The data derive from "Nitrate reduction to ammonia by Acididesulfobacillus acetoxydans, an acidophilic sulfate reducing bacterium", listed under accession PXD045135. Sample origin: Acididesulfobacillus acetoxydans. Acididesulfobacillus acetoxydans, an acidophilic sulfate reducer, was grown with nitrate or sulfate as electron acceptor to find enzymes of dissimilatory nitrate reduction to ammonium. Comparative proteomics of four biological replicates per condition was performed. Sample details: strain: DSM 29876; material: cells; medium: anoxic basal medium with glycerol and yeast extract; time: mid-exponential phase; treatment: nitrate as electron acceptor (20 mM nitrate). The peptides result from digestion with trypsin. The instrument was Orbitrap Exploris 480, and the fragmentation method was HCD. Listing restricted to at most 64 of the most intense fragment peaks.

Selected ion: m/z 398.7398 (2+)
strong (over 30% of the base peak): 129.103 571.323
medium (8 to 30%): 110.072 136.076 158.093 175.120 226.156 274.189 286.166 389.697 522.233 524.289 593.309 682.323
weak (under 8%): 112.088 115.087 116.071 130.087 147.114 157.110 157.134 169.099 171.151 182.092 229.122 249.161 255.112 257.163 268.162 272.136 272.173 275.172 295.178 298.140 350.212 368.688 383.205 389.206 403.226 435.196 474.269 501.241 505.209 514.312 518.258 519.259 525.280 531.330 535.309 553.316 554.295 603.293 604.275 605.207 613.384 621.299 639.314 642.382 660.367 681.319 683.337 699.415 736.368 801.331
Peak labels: 175.120: y_1+ +R; 274.189: y_2+ +V; 474.269: y_4+ +AE; 571.323: y_5+ +P; 286.166: y_5++; 699.415: y_6+ +K; 350.212: y_6++; 226.156: b_2+ +PK; 157.110: y_1-H2O+; 158.093: y_1-NH3+; 257.163: y_2-NH3+; 229.122: y_4-NH3++; 553.316: y_5-H2O+; 554.295: y_5-NH3+; 169.099: internal PA; 298.140: internal PAE; 112.088: R-NH3 immonium
Candidate: PKPAEVR
Match confidence: 99%
Intensity explained: 43%
Bonds covered: 5 of 6
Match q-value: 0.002
Cleavage: one end was not made by the enzyme